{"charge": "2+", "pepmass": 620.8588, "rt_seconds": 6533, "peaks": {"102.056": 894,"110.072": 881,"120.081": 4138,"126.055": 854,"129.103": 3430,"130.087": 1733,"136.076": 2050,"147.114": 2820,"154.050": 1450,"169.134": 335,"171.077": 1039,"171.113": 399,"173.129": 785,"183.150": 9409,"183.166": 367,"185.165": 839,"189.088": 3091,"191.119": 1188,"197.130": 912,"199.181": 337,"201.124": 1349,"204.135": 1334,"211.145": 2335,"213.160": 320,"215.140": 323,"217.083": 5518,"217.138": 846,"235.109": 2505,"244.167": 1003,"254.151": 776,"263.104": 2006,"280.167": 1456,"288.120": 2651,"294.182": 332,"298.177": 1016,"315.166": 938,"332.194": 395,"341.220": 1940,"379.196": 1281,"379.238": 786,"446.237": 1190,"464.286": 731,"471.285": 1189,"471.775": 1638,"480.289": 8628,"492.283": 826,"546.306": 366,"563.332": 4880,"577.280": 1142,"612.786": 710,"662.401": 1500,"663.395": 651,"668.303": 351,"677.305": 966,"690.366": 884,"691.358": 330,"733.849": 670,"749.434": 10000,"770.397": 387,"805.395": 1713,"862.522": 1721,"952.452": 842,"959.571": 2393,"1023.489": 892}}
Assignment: (pyro)-QAVPISVPRYK (very high, 99%)
PTMs: cyclisation to pyroglutamate on the N-terminus; Molecular formula: C58H93N15O15; Calculated mass: 1239.6976 Da; Share of listed intensity explained: 44%; Backbone bonds with an ion: 6 of 10; Organism: Homo sapiens; Order not shown by the fragments: Q1-V3, P8-Y10
Fragment assignments:
mz,ion
129.103,y1-H2O
130.087,y1-NH3
136.076,imm. Y
147.114,y1
254.151,a3
280.167,int(PIS-H2O)
298.177,int(PIS)
379.196,b4
464.286,a5
471.285,y8-H2O^2+
471.775,y8-NH3^2+
480.289,y8^2+
492.283,b5
546.306,y4-NH3
563.332,y4
662.401,y5
749.434,y6
862.522,y7
959.571,y8

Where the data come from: The sample comes from Homo sapiens. Sample details: method: Q Exactive, LC-MS/MS. The peptides come from proteins digested with trypsin. The spectra were recorded with HCD fragmentation.